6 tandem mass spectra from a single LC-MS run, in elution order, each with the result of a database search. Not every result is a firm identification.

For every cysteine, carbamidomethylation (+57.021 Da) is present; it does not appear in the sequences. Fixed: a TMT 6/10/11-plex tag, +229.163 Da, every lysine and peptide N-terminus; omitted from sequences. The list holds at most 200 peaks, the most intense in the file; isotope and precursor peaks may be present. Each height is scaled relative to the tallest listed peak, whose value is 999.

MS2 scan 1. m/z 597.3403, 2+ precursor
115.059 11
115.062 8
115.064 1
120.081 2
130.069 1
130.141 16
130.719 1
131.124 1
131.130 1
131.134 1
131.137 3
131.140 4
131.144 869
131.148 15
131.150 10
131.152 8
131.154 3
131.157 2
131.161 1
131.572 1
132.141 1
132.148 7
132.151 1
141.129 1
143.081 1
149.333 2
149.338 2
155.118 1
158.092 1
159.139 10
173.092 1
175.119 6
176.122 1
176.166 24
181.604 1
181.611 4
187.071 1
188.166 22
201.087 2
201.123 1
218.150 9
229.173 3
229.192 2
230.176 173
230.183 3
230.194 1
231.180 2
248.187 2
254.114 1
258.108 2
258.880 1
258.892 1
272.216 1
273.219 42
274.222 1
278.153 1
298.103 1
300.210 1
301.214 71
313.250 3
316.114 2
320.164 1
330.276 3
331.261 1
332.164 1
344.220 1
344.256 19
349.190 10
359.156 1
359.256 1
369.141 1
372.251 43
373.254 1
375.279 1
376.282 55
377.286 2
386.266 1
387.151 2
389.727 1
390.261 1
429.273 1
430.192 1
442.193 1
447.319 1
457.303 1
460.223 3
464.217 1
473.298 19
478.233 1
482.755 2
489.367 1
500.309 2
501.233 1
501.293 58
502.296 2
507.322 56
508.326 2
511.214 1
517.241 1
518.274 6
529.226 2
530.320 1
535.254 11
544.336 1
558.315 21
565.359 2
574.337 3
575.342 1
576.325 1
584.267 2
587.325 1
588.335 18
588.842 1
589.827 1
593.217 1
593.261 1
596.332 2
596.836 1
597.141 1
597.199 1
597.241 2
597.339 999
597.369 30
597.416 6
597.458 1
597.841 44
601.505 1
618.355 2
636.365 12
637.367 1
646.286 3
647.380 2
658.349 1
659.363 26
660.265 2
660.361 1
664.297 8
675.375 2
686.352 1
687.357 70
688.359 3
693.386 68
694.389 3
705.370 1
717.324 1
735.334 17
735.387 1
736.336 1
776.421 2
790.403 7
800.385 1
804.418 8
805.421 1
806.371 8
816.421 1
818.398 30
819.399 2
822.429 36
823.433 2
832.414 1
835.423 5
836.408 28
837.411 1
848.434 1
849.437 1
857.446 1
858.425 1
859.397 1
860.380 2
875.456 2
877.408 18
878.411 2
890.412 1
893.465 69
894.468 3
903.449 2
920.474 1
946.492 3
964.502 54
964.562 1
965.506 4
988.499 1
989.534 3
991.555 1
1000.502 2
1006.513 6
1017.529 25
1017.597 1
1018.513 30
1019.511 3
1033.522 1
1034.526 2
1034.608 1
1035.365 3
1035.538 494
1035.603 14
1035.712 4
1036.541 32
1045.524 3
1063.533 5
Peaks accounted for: nothing assigned
ID: unidentified
Observed mass: 1192.666 Da

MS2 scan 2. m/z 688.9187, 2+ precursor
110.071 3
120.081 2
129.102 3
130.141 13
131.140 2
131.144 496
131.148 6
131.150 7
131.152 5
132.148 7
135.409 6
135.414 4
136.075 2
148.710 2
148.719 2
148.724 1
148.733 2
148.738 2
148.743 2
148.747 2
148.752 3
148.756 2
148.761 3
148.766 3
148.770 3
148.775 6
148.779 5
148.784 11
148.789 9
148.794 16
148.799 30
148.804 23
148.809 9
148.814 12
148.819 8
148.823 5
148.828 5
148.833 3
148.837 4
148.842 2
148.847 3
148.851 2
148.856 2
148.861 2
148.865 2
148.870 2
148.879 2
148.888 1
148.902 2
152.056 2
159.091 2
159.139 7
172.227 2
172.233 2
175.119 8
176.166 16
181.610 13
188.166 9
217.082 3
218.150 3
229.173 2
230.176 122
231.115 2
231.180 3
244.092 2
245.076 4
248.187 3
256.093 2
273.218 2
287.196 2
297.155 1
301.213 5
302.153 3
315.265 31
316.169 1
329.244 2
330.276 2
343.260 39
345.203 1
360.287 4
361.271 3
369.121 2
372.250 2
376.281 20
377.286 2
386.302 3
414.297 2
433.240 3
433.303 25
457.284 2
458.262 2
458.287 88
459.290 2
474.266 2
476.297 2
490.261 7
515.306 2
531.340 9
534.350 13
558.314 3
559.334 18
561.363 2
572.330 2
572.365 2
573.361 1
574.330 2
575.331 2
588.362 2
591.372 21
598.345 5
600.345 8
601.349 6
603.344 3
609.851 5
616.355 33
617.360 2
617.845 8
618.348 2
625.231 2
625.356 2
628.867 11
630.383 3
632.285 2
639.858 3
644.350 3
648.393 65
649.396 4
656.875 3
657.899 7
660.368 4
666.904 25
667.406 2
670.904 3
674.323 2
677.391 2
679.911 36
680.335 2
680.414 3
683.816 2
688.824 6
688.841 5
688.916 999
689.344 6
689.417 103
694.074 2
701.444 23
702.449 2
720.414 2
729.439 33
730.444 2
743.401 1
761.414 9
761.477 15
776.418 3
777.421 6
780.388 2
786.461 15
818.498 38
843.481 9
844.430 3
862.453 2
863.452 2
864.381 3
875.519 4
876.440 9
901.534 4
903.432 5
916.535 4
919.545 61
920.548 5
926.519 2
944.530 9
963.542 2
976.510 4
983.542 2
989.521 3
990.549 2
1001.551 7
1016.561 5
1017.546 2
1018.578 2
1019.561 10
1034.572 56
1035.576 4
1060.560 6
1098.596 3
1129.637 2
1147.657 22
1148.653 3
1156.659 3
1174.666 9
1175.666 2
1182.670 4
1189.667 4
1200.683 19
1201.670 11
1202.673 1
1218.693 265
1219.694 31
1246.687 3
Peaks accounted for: 376.281 is y1, 433.303 is y2, 561.363 is y3, 648.393 is y4, 818.498 is y6, 1034.572 is y8, 343.260 is b1, 559.334 is b3, 729.439 is b5, 944.530 is b7, 1001.551 is b8, 630.383 is y4-H2O, 1016.561 is y8-H2O, 1017.546 is y8-NH3, 926.519 is b7-H2O, 983.542 is b8-H2O, 315.265 is a1, 531.340 is a3, 701.444 is a5, 916.535 is a7, 679.911 is p-H2O++, 688.916 is p++, 130.141 is tag reporter, 131.140 is tag reporter, 131.144 is tag reporter, 131.148 is tag reporter, 131.150 is tag reporter, 131.152 is tag reporter, 377.286 is y1 M+1, 649.396 is y4 M+1, 680.414 is p-H2O++ M+1, 689.417 is p++ M+1, 702.449 is a5 M+1, 730.444 is b5 M+1, 1035.576 is y8 M+1
ID: IESAVSQGK [40%]; alternatively something else [60%]
Observed mass: 1375.823 Da

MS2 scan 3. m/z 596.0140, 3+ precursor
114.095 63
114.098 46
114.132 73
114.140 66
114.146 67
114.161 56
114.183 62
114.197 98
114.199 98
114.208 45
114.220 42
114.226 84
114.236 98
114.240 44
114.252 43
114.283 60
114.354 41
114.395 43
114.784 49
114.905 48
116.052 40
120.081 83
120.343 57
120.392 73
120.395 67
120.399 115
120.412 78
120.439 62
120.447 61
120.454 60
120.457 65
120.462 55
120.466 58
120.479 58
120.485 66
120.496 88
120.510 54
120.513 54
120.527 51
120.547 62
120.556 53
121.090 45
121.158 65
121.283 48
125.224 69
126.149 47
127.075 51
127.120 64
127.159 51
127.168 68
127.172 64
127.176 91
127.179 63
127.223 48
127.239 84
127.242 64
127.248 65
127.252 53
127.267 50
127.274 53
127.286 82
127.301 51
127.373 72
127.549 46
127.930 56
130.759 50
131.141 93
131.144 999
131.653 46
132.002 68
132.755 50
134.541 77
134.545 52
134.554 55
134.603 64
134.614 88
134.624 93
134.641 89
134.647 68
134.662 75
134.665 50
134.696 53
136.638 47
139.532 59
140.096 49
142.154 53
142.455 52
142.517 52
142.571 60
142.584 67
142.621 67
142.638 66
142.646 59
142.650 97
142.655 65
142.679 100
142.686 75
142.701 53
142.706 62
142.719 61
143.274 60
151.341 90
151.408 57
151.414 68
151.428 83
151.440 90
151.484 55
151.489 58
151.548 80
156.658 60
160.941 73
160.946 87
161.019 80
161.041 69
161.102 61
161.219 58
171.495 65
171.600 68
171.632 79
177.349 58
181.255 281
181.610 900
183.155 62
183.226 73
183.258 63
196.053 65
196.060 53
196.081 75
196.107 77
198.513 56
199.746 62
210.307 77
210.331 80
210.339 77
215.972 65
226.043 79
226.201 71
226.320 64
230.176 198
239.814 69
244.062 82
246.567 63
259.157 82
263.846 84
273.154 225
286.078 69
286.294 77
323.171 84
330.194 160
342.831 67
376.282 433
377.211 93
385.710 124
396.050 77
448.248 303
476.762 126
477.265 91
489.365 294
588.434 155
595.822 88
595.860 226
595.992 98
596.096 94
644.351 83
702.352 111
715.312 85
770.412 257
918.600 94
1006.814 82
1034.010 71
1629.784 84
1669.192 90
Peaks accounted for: nothing assigned
ID: no peptide assigned
Observed mass: 1785.020 Da

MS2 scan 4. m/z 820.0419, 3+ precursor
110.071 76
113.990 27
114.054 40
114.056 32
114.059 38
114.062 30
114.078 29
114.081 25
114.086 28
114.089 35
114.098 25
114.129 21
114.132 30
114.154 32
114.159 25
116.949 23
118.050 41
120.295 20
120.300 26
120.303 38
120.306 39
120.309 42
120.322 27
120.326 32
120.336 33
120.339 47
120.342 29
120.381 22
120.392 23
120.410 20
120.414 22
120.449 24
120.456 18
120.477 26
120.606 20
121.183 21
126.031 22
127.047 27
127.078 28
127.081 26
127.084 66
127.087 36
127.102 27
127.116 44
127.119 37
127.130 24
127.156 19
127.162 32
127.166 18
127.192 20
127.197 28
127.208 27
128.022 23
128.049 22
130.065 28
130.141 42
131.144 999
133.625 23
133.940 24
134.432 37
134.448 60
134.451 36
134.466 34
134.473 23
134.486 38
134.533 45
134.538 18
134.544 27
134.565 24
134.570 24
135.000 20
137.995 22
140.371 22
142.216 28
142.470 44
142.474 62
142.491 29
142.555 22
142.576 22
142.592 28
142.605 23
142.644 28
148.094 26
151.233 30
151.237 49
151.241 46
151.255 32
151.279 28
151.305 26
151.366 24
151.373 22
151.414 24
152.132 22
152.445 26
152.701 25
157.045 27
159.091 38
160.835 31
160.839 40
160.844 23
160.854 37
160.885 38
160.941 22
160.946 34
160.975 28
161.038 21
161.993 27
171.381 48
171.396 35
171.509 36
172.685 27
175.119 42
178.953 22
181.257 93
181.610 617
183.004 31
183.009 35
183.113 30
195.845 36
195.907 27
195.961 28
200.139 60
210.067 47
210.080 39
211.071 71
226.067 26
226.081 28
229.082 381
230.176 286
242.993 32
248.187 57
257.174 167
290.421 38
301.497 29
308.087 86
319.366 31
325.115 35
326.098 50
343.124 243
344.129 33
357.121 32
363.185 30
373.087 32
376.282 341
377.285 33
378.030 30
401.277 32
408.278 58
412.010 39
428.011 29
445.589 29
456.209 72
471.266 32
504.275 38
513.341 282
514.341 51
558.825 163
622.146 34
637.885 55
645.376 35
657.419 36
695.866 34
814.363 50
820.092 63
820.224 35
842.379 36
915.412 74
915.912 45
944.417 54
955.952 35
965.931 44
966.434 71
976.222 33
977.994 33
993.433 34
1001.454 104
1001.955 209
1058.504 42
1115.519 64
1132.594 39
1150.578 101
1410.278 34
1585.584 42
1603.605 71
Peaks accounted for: nothing assigned
ID: unassigned
Observed mass: 2457.104 Da

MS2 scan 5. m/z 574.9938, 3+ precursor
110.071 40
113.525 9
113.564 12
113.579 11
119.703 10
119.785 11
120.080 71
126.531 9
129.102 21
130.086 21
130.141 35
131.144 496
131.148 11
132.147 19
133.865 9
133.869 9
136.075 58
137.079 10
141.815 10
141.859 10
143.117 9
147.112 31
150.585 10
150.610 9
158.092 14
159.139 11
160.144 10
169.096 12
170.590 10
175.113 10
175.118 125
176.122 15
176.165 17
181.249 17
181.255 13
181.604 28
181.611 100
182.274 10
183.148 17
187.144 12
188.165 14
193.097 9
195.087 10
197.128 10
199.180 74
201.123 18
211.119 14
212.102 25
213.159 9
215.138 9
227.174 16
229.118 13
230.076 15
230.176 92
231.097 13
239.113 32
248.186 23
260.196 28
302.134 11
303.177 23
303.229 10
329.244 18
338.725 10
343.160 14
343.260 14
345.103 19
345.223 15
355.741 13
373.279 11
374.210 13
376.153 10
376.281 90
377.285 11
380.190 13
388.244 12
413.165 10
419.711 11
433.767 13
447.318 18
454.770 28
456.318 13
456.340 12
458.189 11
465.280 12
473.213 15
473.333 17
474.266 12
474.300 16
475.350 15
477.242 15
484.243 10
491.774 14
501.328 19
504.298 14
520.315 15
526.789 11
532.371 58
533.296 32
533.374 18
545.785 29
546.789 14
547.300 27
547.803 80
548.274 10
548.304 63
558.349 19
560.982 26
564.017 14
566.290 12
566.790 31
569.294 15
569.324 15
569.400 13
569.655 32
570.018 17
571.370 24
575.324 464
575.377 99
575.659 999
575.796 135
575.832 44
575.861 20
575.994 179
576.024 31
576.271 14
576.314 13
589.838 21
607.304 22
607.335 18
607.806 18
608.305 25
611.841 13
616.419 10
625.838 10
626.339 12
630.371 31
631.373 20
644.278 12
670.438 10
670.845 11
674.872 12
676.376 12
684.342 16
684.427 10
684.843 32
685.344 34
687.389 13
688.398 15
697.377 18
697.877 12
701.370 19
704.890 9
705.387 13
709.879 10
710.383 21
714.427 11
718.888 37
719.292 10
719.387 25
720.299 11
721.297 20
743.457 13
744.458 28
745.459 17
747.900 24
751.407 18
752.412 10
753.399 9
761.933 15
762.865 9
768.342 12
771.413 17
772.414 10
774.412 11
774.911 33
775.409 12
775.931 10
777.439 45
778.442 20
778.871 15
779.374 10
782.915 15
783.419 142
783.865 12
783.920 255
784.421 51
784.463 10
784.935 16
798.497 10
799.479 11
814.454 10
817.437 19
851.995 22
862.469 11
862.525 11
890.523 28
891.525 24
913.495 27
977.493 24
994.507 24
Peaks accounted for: nothing assigned
ID: unassigned
Observed mass: 1721.960 Da

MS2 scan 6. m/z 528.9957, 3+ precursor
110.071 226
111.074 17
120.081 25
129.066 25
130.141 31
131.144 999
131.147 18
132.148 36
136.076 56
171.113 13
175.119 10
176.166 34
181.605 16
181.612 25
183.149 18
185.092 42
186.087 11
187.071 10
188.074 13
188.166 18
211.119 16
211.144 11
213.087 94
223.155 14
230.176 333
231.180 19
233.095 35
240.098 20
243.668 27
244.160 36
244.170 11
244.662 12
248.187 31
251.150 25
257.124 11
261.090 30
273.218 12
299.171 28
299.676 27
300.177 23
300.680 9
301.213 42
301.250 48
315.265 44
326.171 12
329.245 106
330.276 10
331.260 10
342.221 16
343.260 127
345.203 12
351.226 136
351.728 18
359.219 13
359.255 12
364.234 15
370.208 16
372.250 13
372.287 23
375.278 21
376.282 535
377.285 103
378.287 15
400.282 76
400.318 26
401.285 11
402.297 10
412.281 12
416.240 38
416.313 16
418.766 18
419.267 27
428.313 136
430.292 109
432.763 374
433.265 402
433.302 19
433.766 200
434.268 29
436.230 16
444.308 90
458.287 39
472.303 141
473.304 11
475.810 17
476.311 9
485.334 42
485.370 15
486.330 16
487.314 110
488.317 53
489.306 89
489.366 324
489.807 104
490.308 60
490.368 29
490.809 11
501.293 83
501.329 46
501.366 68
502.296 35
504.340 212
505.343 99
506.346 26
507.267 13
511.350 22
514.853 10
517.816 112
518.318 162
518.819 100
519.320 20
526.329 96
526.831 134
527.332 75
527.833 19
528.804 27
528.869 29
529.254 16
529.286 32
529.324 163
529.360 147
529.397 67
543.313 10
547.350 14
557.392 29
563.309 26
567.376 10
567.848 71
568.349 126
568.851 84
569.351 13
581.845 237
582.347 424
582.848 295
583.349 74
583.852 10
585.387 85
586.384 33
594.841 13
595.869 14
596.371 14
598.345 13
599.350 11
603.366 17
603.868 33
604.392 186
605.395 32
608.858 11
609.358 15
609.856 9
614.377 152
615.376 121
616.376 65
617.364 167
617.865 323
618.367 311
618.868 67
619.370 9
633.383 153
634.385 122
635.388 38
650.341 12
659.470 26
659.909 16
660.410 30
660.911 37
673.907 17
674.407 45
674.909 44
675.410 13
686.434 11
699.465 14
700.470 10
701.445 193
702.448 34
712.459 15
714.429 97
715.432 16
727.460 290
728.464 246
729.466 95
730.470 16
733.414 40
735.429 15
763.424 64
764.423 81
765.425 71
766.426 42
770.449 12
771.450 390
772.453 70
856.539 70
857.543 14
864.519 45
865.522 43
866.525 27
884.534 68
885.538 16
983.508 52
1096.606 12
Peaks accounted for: 376.282 is y1, 489.366 is y2, 659.470 is y4, 400.282 is b2, 547.350 is b3, 763.424 is b5, 983.508 is b7, 1096.606 is b8, 359.255 is y1-NH3, 372.287 is a2, 735.429 is a5, 120.081 is F immonium, 136.076 is Y immonium, 130.141 is tag reporter, 131.144 is tag reporter, 131.147 is tag reporter, 132.148 is tag reporter M+1, 377.285 is y1 M+1, 378.287 is y1 M+2, 401.285 is b2 M+1, 490.368 is y2 M+1
ID: GIFSEYGLLK [35%]; alternatively something else [65%]
Observed mass: 1583.965 Da

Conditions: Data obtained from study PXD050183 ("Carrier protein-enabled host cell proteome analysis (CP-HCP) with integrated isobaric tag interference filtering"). Sample species: Escherichia coli. Sample details: strain: DH5-alpha; material: cell lysate digest; medium: LB broth. Proteins were proteolysed with trypsin. Instrument and fragmentation method: Orbitrap Fusion, HCD.